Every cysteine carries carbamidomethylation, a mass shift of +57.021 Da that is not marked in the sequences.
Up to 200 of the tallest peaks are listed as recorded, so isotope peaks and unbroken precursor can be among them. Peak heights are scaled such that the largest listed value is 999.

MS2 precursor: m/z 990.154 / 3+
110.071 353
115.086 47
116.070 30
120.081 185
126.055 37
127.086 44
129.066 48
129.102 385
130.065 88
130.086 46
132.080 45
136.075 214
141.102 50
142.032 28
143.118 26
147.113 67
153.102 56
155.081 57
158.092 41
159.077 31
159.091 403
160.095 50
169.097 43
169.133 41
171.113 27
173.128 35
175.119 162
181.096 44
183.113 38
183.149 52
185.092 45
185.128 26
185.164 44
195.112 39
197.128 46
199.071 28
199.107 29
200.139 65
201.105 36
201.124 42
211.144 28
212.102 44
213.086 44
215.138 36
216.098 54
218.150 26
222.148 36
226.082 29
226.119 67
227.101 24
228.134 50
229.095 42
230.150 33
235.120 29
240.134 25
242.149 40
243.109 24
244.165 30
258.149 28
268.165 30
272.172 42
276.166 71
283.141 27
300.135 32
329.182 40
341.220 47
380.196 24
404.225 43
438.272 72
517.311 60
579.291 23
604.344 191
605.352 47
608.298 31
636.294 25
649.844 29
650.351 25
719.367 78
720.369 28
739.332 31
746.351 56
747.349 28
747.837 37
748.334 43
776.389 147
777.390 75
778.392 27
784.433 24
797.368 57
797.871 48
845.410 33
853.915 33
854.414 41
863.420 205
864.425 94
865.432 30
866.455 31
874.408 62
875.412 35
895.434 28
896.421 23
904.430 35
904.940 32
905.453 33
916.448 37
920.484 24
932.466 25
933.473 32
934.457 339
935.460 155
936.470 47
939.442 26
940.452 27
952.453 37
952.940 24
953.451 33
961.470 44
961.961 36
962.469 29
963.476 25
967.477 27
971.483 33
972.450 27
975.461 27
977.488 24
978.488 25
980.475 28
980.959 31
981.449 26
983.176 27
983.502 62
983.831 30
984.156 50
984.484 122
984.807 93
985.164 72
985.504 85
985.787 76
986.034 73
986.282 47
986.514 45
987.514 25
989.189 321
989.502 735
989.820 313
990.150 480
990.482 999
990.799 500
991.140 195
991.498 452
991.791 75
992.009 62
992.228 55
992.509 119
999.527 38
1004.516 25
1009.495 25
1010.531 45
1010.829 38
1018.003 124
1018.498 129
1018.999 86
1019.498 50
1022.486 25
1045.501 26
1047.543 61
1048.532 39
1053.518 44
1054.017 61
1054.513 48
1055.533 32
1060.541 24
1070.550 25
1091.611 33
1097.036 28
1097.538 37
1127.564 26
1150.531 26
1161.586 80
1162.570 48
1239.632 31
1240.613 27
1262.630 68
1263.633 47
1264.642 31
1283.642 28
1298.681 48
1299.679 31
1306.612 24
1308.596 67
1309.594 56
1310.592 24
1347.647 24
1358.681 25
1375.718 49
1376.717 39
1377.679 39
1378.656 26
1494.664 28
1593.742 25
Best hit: KENCTLQFESAWVLTNIASGN[Deamidated]SLQTR (secure, 99%)
Mods: deamidation on N21
Formula: C127H202N36O44S
Calculated monoisotopic mass: 2967.4396 Da
Bonds covered: 18 of 25
Protein's organism: Homo sapiens
Residues the ladder does not order: K1-L6, F8-S10
Peak annotations: F immonium at 120.081, y(1)-NH3 at 158.092, int SA at 159.077, W immonium at 159.091, W immonium M+1 at 160.095, int SL-CO at 173.128, y(1) at 175.119, int SL-H2O at 183.113, int IA at 185.128, int TL-H2O at 197.128, int NI-CO at 200.139, int SL at 201.124, int TL at 215.138, int TN at 216.098, int NI at 228.134, a(2) at 230.150, b(2)-H2O at 240.134, int LQ at 242.149, y(2) at 276.166, int LTN at 329.182, y(3) at 404.225, y(4) at 517.311, y(5) at 604.344, y(5) M+1 at 605.352, y(6) at 719.367, y(6) M+1 at 720.369, b(6) at 746.351, b(6) M+1 at 747.349, b(12)(2+) at 747.837, b(12)(2+) M+1 at 748.334, y(7) at 776.389, y(7) M+1 at 777.390, y(7) M+2 at 778.392, b(13)(2+) at 797.368, b(13)(2+) M+1 at 797.871, y(8)-H2O at 845.410, b(14)(2+) at 853.915, b(14)(2+) M+1 at 854.414, y(8) at 863.420, y(8) M+1 at 864.425, y(8) M+2 at 865.432, y(16)(2+) at 866.455, b(7) at 874.408, b(7) M+1 at 875.412, b(15)-H2O(2+) at 895.434, b(15)(2+) at 904.430, b(15)(2+) M+1 at 904.940, y(9)-H2O at 916.448, y(9) at 934.457, y(9) M+1 at 935.460, y(9) M+2 at 936.470, b(16)-H2O(2+) at 952.453, b(16)-NH3(2+) at 952.940, p-NH3(3+) at 984.484, p(3+) at 990.150, p(3+) M+1 at 990.482, b(17)-NH3(2+) at 1009.495, b(17)(2+) at 1018.003, b(17)(2+) M+1 at 1018.498, b(17)(2+) M+2 at 1018.999, b(17)(2+) M+3 at 1019.498, y(10) at 1047.543, b(18)(2+) at 1053.518, b(18)(2+) M+1 at 1054.017, b(18)(2+) M+2 at 1054.513, b(19)(2+) at 1097.036, b(19)(2+) M+1 at 1097.538, y(11) at 1161.586, y(12) at 1262.630, y(12) M+1 at 1263.633, y(12) M+2 at 1264.642, b(11) at 1308.596, b(11) M+1 at 1309.594, b(11) M+2 at 1310.592, y(24)-NH3(2+) at 1347.647, y(13)-NH3 at 1358.681, y(13) at 1375.718, y(13) M+1 at 1376.717, b(12) at 1494.664, b(13) at 1593.742

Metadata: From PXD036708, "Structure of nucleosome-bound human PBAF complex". Organism: Homo sapiens. Sample conditions: strain: Expi293F; material: purified recombinant PBAF complex bound to acetylated nucleosome; treatment: DSS cross-linking with ADP-BeF3. Peptides were produced with trypsin as the protease. Acquired on Q Exactive with HCD.